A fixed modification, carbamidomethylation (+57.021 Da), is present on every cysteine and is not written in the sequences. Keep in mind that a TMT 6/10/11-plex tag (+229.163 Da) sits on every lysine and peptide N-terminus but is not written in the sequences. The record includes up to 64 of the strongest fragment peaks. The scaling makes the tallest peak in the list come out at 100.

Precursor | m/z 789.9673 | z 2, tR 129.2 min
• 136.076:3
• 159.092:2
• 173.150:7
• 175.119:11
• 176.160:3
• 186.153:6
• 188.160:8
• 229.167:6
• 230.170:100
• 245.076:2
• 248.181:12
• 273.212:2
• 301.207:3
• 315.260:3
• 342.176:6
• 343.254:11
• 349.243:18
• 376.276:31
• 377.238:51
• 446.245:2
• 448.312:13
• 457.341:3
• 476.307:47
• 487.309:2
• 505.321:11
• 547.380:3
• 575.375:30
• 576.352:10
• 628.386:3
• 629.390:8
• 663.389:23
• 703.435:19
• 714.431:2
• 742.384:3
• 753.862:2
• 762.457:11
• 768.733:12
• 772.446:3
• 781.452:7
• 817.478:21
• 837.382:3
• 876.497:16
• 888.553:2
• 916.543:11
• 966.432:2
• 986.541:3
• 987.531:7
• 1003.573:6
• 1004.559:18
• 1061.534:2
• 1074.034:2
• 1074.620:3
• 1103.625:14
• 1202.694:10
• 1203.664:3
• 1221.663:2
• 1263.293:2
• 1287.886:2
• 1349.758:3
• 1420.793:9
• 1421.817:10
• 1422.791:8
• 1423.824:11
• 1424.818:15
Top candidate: FVVQNVSAQ[+0.9840]K
Certainty: 0.99
Mods: deamidation on Q9 | Formula: C66[13C]8H121N15[15N]2O20 | Error: +1.1 ppm | Matched intensity: 72% | Protein match: Heat shock protein 105 kDa (HSPH1, Q92598) | Location: 462-471 | Stretches of unproven order: none
Peak identities: y1 376.28, y2 505.32, y3 576.35, y4 663.39, y5 762.46, y6 876.50, y7 1004.56, y8 1103.63, y9 1202.69, b1 377.24, b2 476.31, b3 575.38, b4 703.44, b5 817.48, b6 916.54, b7 1003.57, b8 1074.62, b9 1203.66, y2-18 487.31, y7-17 987.53, b7-17 986.54, a1 349.24, a2 448.31, a3 547.38, a6 888.55, prec-17^2 781.45, int(VQN) 342.18, intact tag 230.17

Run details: The sample was obtained from Homo sapiens. The sample: material: lung tissue; clinical group: never-smoker lung adenocarcinoma without EGFR or ALK alteration; extract: tryptic peptides, high-pH reversed-phase fraction, global proteome; fraction: 10. Peptides were generated by digestion with trypsin. Fragment spectra were generated by HCD and measured on Q Exactive.